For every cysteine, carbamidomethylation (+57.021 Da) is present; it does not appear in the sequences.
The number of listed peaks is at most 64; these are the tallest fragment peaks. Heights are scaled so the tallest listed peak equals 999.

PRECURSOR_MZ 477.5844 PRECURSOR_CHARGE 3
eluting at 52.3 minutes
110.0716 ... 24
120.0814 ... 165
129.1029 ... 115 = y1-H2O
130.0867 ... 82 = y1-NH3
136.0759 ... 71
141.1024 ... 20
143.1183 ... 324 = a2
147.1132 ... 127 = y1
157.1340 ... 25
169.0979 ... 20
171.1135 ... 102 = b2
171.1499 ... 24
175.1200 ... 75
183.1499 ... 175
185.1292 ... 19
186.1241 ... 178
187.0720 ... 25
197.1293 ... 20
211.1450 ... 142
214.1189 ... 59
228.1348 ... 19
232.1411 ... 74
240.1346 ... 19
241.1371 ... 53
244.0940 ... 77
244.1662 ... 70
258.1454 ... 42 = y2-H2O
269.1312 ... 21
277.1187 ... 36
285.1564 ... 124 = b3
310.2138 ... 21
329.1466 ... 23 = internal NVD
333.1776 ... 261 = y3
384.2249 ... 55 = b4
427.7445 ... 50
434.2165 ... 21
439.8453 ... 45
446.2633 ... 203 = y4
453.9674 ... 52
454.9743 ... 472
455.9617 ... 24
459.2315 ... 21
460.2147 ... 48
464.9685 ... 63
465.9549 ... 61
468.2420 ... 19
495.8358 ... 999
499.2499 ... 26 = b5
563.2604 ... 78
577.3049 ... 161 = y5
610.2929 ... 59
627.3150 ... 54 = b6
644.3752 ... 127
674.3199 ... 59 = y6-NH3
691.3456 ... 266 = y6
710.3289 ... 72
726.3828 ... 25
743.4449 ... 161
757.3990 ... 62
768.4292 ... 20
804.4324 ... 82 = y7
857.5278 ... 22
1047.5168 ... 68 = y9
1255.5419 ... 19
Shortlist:
1. GLNVDQLNMLGEK [0.99]
Formula: C60H103N17O21S
Calculated monoisotopic mass: 1429.7235 Da
Precursor mass error: +5.5 ppm
Share of listed intensity explained: 35%
Backbone bonds with an ion: 10 of 12
Protein: Signal transducer and activator of transcription 1-alpha/beta (STAT1, P42224)
Protein's organism: Homo sapiens
Observed mass: 1429.731 Da
Residues the ladder does not order: G1-L2, G11-E12

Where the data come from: Sample origin: Homo sapiens. The peptides result from digestion with trypsin. Precursors were fragmented using HCD.